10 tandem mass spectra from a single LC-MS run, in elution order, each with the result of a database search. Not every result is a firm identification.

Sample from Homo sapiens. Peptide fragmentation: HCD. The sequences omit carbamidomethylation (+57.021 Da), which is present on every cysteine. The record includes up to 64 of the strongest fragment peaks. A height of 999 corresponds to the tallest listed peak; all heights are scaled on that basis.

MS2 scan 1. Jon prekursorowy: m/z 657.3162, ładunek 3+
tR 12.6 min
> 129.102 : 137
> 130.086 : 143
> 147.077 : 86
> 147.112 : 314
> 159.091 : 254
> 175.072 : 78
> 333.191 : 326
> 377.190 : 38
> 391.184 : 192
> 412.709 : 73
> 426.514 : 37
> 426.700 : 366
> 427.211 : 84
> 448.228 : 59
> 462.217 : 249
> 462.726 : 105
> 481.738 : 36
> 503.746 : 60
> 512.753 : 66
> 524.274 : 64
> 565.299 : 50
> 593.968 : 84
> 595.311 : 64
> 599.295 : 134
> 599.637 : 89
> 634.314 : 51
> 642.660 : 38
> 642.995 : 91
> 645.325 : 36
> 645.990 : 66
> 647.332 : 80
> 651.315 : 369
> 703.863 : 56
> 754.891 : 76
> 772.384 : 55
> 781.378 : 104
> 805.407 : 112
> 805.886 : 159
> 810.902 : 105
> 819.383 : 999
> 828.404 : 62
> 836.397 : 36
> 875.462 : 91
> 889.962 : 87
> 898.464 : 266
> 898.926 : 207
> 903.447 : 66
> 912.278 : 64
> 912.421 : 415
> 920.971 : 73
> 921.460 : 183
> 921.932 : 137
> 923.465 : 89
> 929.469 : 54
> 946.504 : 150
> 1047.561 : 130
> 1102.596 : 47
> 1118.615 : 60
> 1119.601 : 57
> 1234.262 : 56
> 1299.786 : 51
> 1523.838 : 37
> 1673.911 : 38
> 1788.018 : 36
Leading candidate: SSPRHSEAATAQREEWK [90%]
Assigned peaks: 147.112 = y1, 333.191 = y2, 524.274 = y8++, 595.311 = y10++, 599.295 = y15+++, 175.072 = b2, 391.184 = b7++, 426.700 = b8++, 462.217 = b9++, 512.753 = b10++, 819.383 = b15++, 912.421 = b16++, 129.102 = y1-H2O, 130.086 = y1-NH3, 634.314 = b6-H2O, 503.746 = b10-H2O++, 147.077 = a2, 651.315 = precursor-H2O+++, 159.091 = imm. W

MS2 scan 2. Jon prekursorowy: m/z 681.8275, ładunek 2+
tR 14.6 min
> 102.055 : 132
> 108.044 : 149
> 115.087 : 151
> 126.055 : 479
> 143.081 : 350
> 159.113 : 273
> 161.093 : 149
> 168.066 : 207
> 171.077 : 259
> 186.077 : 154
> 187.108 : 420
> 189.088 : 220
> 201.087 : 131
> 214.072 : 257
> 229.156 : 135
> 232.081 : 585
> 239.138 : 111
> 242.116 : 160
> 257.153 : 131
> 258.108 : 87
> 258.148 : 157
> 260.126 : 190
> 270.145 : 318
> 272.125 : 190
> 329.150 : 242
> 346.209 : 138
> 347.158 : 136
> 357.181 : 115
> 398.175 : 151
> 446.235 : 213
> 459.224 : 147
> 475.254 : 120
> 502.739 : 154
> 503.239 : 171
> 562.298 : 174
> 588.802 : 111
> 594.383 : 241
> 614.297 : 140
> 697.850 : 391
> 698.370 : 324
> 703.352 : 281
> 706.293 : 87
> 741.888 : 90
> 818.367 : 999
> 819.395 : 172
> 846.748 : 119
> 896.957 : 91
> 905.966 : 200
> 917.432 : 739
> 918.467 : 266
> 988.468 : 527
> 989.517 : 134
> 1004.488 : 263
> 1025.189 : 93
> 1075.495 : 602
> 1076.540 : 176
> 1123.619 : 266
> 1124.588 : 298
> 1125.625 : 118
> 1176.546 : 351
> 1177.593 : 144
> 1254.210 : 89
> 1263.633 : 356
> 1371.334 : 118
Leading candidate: VSTSAVDNNEAQK [99%]
Assigned peaks: 346.209 = y3, 475.254 = y4, 818.367 = y7, 917.432 = y8, 459.224 = y8++, 988.468 = y9, 1075.495 = y10, 1176.546 = y11, 187.108 = b2, 258.148 = y2-NH3, 270.145 = b3-H2O, 357.181 = b4-H2O, 159.113 = a2, 242.116 = internal TSA-H2O, 260.126 = internal TSA, 347.158 = internal STSA, 102.055 = imm. E

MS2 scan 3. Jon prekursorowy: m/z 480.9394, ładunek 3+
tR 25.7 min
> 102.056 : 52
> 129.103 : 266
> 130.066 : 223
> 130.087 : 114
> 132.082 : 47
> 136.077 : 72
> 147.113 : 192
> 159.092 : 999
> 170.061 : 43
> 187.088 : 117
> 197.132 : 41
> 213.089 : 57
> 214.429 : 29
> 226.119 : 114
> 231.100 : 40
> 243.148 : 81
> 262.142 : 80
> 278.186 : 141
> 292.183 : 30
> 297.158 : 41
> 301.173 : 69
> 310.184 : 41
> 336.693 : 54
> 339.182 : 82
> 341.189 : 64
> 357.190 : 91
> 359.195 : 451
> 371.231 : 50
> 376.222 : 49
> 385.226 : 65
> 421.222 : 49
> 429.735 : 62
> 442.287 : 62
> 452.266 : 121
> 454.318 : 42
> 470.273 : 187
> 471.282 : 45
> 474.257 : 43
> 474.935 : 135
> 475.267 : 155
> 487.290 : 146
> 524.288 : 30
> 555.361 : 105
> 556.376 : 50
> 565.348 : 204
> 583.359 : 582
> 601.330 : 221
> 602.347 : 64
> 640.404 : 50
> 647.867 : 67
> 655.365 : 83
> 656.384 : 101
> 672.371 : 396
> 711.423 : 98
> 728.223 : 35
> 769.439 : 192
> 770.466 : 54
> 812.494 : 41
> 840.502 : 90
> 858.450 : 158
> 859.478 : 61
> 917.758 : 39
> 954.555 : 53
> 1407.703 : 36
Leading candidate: EARLLWANKPDK [99%]
Assigned peaks: 147.113 = y1, 262.142 = y2, 359.195 = y3, 487.290 = y4, 601.330 = y5, 301.173 = y5++, 672.371 = y6, 336.693 = y6++, 858.450 = y7, 429.735 = y7++, 656.384 = y11++, 357.190 = b3, 470.273 = b4, 583.359 = b5, 292.183 = b5++, 769.439 = b6, 385.226 = b6++, 129.103 = y1-H2O, 130.087 = y1-NH3, 341.189 = y3-H2O, 421.222 = y7-NH3++, 647.867 = y11-NH3++, 339.182 = b3-H2O, 452.266 = b4-H2O, 565.348 = b5-H2O, 376.222 = b6-H2O++, 102.056 = a1, 555.361 = a5, 474.935 = precursor-H2O+++, 475.267 = precursor-NH3+++, 213.089 = internal PD, 243.148 = internal NK, 454.318 = internal ARLL, 159.092 = imm. W

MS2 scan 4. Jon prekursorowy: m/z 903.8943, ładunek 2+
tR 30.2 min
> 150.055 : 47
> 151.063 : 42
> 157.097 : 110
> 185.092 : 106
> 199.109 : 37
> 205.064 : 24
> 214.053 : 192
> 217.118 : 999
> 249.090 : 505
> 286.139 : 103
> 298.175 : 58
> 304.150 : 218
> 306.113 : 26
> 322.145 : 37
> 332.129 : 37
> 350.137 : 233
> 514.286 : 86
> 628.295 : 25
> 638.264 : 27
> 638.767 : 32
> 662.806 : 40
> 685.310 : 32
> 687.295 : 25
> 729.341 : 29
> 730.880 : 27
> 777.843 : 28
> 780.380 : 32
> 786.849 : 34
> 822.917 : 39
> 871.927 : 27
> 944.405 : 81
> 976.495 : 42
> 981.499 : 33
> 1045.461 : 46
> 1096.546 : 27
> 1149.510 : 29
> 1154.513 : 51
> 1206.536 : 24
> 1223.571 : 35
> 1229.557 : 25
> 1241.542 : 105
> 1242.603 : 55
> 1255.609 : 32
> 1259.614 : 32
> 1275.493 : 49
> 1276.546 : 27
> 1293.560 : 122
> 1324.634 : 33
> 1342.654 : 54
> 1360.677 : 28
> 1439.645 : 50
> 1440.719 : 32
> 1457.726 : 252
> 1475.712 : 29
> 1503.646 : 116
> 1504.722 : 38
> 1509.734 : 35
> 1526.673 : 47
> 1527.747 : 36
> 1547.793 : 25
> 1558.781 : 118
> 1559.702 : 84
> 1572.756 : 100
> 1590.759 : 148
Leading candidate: TM[Oxidation]TPTYDAHDGSPLSPT [90%]
Assigned peaks: 217.118 = y2, 304.150 = y3, 514.286 = y5, 249.090 = b2, 350.137 = b3, 1503.646 = b14, 199.109 = y2-H2O, 286.139 = y3-H2O, 1241.542 = y12-H2O, 1439.645 = y14-H2O, 185.092 = b2-CH4SO, 332.129 = b3-H2O, 1275.493 = b12-H2O, 1526.673 = b15-CH4SO, 322.145 = a3, 298.175 = internal SPL

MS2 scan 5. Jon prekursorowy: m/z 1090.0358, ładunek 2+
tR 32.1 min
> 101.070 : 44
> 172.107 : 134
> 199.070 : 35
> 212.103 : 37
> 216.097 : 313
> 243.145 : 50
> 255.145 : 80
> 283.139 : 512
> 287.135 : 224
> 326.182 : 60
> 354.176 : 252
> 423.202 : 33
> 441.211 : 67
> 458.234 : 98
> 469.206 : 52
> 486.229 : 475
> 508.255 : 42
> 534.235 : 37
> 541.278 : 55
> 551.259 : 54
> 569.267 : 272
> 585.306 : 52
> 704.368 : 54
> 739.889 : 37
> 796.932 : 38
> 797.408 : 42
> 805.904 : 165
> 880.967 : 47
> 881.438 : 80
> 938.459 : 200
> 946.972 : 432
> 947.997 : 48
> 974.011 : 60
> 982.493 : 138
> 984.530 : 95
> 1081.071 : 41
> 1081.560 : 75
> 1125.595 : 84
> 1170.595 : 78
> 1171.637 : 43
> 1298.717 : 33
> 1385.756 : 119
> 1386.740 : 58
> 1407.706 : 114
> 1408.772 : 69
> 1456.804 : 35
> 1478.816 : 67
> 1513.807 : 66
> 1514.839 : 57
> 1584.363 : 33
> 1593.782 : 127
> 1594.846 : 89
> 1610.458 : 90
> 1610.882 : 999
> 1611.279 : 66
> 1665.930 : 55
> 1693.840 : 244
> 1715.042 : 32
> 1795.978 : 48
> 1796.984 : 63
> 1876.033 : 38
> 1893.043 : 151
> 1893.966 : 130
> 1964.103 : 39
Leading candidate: SQAPGQPGASQWGSRVVPNAAN [90%]
Assigned peaks: 486.229 = y5, 585.306 = y6, 984.530 = y10, 1170.595 = y11, 805.904 = y16++, 946.972 = y19++, 982.493 = y20++, 216.097 = b2, 287.135 = b3, 441.211 = b5, 569.267 = b6, 1693.840 = b17, 469.206 = y5-NH3, 1593.782 = y16-NH3, 938.459 = y19-NH3++, 199.070 = b2-NH3, 423.202 = b5-H2O, 551.259 = b6-H2O, 212.103 = internal PN, 283.139 = internal PGQ, 354.176 = internal QAPG, 508.255 = internal PGQPGA, 101.070 = imm. Q

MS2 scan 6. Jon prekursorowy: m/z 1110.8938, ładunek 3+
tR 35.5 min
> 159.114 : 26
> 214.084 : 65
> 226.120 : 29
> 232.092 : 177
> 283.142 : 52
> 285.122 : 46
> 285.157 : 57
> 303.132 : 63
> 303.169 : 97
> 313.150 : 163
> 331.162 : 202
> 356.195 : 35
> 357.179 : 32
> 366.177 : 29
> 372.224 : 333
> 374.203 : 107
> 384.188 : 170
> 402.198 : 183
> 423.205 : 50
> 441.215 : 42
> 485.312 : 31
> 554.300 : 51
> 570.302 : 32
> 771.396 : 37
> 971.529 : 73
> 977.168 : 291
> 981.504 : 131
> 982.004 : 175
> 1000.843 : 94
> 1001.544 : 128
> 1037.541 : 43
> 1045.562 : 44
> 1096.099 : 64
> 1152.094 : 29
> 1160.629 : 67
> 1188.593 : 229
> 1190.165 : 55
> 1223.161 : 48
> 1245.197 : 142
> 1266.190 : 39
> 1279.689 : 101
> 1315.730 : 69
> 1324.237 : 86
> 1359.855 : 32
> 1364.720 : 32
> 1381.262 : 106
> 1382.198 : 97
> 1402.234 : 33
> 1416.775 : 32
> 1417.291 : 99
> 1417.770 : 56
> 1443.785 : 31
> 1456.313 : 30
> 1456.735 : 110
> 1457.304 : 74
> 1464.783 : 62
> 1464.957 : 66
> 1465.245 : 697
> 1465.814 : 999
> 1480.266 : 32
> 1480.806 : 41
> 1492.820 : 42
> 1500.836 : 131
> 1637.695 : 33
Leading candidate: SGSVAPANSALGQTQPSDQDTLVQRAEHIPAGK [60%]
Assigned peaks: 372.224 = y4, 485.312 = y5, 981.504 = y18++, 1188.593 = y22++, 1465.245 = y28++, 232.092 = b3, 331.162 = b4, 402.198 = b5, 1456.735 = y28-NH3++, 214.084 = b3-H2O, 313.150 = b4-H2O, 384.188 = b5-H2O, 303.169 = a4, 374.203 = a5, 226.120 = internal PAG, 283.142 = internal PAN, 982.004 = y18++ isotope

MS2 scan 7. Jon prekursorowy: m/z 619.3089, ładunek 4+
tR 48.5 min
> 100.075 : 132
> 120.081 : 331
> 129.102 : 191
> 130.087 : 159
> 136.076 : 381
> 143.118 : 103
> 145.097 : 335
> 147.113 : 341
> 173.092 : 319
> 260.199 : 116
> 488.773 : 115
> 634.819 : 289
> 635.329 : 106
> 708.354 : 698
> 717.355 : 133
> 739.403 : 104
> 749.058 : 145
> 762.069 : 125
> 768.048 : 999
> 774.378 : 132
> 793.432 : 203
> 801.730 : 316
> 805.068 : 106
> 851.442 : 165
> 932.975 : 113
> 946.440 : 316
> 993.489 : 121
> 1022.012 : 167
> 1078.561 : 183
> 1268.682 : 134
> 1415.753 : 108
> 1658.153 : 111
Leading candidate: ATGPRQYDGIFYEFRSYYLK [90%]
Assigned peaks: 147.113 = y1, 260.199 = y2, 634.819 = y9++, 708.354 = y10++, 768.048 = y18+++, 801.730 = y19+++, 173.092 = b2, 946.440 = b9, 129.102 = y1-H2O, 130.087 = y1-NH3, 145.097 = a2, 120.081 = imm. F, 136.076 = imm. Y

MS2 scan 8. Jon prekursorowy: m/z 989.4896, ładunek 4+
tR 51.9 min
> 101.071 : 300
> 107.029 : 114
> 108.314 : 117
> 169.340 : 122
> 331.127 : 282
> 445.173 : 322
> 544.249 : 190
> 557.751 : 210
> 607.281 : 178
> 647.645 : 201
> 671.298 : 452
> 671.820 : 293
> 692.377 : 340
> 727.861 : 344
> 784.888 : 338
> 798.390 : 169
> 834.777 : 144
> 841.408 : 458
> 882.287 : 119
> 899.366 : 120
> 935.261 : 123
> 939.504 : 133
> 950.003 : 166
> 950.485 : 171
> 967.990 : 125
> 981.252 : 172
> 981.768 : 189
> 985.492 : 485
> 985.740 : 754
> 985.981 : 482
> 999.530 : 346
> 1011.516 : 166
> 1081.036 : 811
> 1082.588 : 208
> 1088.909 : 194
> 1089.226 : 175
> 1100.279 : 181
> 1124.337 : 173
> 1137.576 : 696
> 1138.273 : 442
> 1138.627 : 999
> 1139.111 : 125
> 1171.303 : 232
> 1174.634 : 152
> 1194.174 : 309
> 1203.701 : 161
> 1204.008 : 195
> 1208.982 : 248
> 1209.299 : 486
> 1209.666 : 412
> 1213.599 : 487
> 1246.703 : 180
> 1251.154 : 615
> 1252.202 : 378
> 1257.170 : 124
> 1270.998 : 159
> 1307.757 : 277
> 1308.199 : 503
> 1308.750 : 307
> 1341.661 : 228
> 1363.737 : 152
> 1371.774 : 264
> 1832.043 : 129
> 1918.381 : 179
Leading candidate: SDQNVDSRDPVQLNLLYVQARDDILNGSHPVSFDK [60%]
Assigned peaks: 692.377 = y6, 999.530 = y18++, 1081.036 = y19++, 1137.576 = y20++, 1251.154 = y22++, 1208.982 = y32+++, 331.127 = b3, 445.173 = b4, 544.249 = b5, 557.751 = b10++, 607.281 = b11++, 671.298 = b12++, 727.861 = b13++, 784.888 = b14++, 841.408 = b15++, 101.071 = imm. Q

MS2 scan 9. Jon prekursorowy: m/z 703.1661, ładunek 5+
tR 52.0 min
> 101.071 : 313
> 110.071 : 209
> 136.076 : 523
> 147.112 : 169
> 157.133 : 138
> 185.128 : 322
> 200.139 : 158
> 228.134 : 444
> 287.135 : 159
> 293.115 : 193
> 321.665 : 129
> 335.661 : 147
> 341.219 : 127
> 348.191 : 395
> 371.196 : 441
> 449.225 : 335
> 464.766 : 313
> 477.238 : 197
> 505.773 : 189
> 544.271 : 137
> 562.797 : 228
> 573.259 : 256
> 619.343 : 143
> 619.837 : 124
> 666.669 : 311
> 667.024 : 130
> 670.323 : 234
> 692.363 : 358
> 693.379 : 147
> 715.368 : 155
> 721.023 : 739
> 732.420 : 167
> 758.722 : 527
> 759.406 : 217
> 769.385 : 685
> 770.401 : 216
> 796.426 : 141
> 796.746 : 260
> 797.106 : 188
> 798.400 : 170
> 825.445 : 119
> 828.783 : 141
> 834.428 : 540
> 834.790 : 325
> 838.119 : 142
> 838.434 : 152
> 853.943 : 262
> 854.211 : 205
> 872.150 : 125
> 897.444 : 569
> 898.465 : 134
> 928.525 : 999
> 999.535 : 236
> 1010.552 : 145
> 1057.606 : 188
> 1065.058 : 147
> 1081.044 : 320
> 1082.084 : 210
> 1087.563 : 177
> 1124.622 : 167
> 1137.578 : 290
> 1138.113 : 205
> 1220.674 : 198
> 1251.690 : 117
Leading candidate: VDSRDPVQLNLLYVQARDDILNGSHPVSFDK picked at isotope +1 [90%]
Assigned peaks: 147.112 = y1, 692.363 = y6, 544.271 = y10++, 666.669 = y18+++, 1081.044 = y19++, 721.023 = y19+++, 1137.578 = y20++, 758.722 = y20+++, 796.426 = y21+++, 834.428 = y22+++, 573.259 = b5, 287.135 = b5++, 670.323 = b6, 335.661 = b6++, 769.385 = b7, 897.444 = b8, 449.225 = b8++, 505.773 = b9++, 562.797 = b10++, 200.139 = internal VQ-CO, 228.134 = internal VQ, 341.219 = internal VQL, 101.071 = imm. Q, 110.071 = imm. H, 136.076 = imm. Y

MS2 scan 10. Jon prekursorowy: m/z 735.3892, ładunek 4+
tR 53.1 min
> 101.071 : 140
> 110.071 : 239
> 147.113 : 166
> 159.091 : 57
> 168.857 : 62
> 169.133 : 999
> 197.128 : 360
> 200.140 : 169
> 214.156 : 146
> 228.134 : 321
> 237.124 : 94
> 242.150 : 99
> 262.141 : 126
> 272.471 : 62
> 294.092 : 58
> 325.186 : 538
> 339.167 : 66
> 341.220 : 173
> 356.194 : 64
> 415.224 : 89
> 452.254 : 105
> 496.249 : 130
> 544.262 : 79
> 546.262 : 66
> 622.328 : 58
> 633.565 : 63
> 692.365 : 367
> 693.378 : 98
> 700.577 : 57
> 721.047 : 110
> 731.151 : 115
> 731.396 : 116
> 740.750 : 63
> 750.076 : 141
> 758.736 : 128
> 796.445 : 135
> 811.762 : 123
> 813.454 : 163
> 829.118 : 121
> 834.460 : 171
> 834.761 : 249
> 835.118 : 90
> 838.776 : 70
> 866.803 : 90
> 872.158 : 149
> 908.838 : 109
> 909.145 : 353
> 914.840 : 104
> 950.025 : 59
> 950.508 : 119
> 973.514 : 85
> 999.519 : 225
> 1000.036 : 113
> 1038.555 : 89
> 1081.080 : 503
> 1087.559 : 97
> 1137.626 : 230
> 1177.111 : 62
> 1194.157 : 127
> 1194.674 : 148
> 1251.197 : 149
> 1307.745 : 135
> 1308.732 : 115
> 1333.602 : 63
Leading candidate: PVQLNLLYVQARDDILNGSHPVSFDK [90%]
Assigned peaks: 147.113 = y1, 262.141 = y2, 496.249 = y4, 692.365 = y6, 544.262 = y10++, 999.519 = y18++, 758.736 = y20+++, 197.128 = b2, 325.186 = b3, 169.133 = a2, 341.220 = internal VQL, 356.194 = internal QLN, 546.262 = internal PVSFD, 101.071 = imm. Q, 110.071 = imm. H